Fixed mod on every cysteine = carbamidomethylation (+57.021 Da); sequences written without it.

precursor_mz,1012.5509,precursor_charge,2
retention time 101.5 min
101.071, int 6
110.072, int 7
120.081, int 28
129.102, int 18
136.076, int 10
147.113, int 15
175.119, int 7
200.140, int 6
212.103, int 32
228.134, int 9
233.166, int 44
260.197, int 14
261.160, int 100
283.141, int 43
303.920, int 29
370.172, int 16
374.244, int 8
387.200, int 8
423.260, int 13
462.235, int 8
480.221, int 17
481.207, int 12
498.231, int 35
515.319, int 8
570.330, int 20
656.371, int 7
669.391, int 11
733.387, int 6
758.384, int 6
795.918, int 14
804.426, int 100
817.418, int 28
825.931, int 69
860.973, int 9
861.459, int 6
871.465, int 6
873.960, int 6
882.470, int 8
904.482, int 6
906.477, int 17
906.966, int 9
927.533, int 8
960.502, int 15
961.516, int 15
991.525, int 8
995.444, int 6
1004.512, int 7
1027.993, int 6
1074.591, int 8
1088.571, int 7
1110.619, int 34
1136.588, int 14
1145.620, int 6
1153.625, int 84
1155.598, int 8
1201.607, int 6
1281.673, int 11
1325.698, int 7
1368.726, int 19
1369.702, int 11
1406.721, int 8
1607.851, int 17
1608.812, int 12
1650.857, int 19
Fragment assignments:
147.113: y1 +K
260.197: y2 +L
423.260: y3 +Y
570.330: y4 +F
669.391: y5 +V
927.533: y7 +SK[+43.0058]
1153.625: y9 +PE
1281.673: y10 +Q
1368.726: y11 +S
1650.857: y14 +PNA
825.931: y14^2
882.470: y15^2 +I
261.160: b2 +FL
374.244: b3 +I
656.371: b6 +PNA
871.465: b8 +SQ
129.102: y1-H2O
1136.588: y9-NH3
817.418: y14-NH3^2
233.166: a2
212.103: internal-PN
283.141: internal-PNA
370.172: internal-PNAS
498.231: internal-PNASQ
101.071: immonium Q
120.081: immonium F
136.076: immonium Y
Best match: FLIPNASQPESK[+43.0058]VFYLK 0.85; alternatively something else 0.15
PTMs: carbamylation on K12; Formula: C96H146N22O26; Calculated monoisotopic mass: 2023.0779 Da; Error: +4.6 ppm; Share of listed intensity explained: 59%; Protein match: 14-3-3 protein zeta/delta (Ywhaz, P63101); Protein positions: 104-120; Taxon: Mus musculus

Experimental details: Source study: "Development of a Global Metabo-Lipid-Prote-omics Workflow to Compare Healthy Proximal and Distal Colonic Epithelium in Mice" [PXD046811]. This sample is of Mus musculus origin. Experimental condition: genotype: wild type; health: healthy. Enzyme used for proteolysis: trypsin. Peptides were fragmented with HCD and the spectra were recorded on Q Exactive HF-X.